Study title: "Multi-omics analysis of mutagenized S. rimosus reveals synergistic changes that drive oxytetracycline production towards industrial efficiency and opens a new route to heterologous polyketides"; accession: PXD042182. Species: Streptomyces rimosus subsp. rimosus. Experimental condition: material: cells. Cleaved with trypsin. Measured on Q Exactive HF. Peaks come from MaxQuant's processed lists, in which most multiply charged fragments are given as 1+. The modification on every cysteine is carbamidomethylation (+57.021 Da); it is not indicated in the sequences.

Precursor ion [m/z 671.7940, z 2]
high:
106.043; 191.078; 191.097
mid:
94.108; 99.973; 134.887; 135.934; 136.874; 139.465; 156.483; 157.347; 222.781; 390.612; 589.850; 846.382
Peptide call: TEEHTGGAPCQR, 0.60
Measured neutral mass: 1341.573 Da
Assignments: y8 846.382